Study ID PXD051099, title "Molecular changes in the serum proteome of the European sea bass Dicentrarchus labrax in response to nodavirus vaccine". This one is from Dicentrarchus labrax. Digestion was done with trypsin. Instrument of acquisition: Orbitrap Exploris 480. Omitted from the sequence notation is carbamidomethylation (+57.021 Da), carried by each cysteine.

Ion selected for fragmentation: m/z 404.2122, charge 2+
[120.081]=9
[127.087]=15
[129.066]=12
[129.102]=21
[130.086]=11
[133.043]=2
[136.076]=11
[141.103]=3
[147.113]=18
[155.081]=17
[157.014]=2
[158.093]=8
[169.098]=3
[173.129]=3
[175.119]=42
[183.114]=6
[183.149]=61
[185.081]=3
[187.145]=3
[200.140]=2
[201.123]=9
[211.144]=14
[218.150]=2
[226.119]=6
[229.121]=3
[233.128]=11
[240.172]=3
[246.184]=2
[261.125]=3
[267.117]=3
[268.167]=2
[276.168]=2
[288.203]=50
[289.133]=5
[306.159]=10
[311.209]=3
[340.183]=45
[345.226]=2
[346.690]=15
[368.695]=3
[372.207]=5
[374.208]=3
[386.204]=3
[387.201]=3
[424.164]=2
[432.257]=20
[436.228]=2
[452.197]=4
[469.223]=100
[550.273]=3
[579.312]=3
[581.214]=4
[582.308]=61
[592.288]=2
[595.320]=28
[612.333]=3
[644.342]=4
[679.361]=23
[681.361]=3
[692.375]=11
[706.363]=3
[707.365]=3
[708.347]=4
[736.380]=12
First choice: AGPIYMR
Match probability: 99%
Modifications: none; Molecular formula: C36H58N10O9S; Intensity explained: 60%; Backbone bonds with an ion: 6 of 6; Termini: one end was not made by the enzyme
Interpreted peaks:
[120.081]=9 [none]
[127.087]=15 [int GP-28]
[129.066]=12 [b2]
[129.102]=21 [none]
[130.086]=11 [none]
[133.043]=2 [none]
[136.076]=11 [imm Y]
[141.103]=3 [none]
[147.113]=18 [none]
[155.081]=17 [int GP]
[157.014]=2 [none]
[158.093]=8 [y1-17]
[169.098]=3 [none]
[173.129]=3 [none]
[175.119]=42 [y1]
[183.114]=6 [none]
[183.149]=61 [int PI-28]
[185.081]=3 [none]
[187.145]=3 [none]
[200.140]=2 [none]
[201.123]=9 [none]
[211.144]=14 [int PI]
[218.150]=2 [none]
[226.119]=6 [b3]
[229.121]=3 [none]
[233.128]=11 [none]
[240.172]=3 [none]
[246.184]=2 [none]
[261.125]=3 [none]
[267.117]=3 [none]
[268.167]=2 [int GPI]
[276.168]=2 [none]
[288.203]=50 [none]
[289.133]=5 [y2-17]
[306.159]=10 [y2]
[311.209]=3 [none]
[340.183]=45 [y5(2+)]
[345.226]=2 [none]
[346.690]=15 [none]
[368.695]=3 [y6(2+)]
[372.207]=5 [none]
[374.208]=3 [int PIY]
[386.204]=3 [none]
[387.201]=3 [none]
[424.164]=2 [none]
[432.257]=20 [none]
[436.228]=2 [none]
[452.197]=4 [y3-17]
[469.223]=100 [y3]
[550.273]=3 [none]
[579.312]=3 [none]
[581.214]=4 [none]
[582.308]=61 [y4]
[592.288]=2 [none]
[595.320]=28 [none]
[612.333]=3 [none]
[644.342]=4 [none]
[679.361]=23 [y5]
[681.361]=3 [none]
[692.375]=11 [none]
[706.363]=3 [none]
[707.365]=3 [none]
[708.347]=4 [none]
[736.380]=12 [y6]